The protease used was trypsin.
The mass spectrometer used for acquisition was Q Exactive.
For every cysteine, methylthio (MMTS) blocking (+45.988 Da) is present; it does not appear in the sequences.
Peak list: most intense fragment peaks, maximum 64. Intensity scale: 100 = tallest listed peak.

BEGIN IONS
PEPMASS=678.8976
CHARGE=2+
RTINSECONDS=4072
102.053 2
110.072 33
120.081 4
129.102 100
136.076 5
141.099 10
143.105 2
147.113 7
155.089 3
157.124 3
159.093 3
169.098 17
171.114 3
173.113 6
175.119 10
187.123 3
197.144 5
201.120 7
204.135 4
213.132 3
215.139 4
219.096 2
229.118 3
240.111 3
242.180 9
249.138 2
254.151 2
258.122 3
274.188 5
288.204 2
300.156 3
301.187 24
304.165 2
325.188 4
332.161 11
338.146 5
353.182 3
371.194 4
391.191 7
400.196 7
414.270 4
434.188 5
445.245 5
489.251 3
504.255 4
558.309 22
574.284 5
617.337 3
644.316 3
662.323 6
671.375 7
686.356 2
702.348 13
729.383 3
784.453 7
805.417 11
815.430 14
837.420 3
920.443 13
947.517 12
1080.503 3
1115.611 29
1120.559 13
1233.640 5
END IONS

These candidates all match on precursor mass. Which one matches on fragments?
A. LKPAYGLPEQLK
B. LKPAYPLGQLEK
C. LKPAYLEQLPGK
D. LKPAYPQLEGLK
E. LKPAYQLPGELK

C = LKPAYLEQLPGK.

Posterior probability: 99%
Labelled peaks: y1 at 147.113 | y2 at 204.135 | y3 at 301.187 | y4 at 414.270 | y6 at 671.375 | y7 at 784.453 | y8 at 947.517 | y10 at 1115.611 | y10(2+) at 558.309 | y1-H2O at 129.102 | PAY internal at 332.161 | LEQ-H2O internal at 353.182 | LEQ internal at 371.194 | PAYL internal at 445.245 | PAYLE internal at 574.284 | PAYLEQ internal at 702.348 | immonium Y at 136.076